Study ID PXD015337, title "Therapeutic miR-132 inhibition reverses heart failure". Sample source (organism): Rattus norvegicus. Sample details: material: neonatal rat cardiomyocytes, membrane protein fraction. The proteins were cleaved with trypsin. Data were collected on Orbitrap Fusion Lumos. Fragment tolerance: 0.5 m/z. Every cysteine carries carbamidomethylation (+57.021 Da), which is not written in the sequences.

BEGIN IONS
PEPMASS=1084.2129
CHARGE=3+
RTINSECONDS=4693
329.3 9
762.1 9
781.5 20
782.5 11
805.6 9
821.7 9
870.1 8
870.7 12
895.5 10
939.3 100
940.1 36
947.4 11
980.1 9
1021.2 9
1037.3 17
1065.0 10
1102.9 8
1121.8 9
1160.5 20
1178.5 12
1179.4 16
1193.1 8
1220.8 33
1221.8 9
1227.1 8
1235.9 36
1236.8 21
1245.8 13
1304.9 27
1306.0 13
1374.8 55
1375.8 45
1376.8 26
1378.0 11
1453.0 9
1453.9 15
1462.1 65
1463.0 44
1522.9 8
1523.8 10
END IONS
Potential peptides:
* VYSLFREPDAPVPGLSPSEWNQPGQGIPGR 90%
Elemental formula: C147H220N40O44; Intensity explained: 55%; Cleavages seen: 7 of 29; Source protein: Latent-transforming growth factor beta-binding protein 2 (Ltbp2, O35806); Position in protein: 68-97; Taxon: Rattus norvegicus; Precursor neutral mass: 3249.617 Da; Order taken from the database: V1-E7, P8-A10, P11-V12, P13-L15, P17-Q22, P23-I27, P28-R30
Fragment assignments:
329.3 → y3
762.1 → y14++
781.5 → y8
782.5 → y8 13C
805.6 → y15++
821.7 → b15++
895.5 → b7
939.3 → y18++
1037.3 → y20++
1178.5 → b10 or y23++
1235.9 → b22++
1374.8 → b12
1375.8 → b12 13C
1453.0 → b27-H2O++
1453.9 → b13-H2O
1462.1 → b27++
1522.9 → y14
1523.8 → y14 13C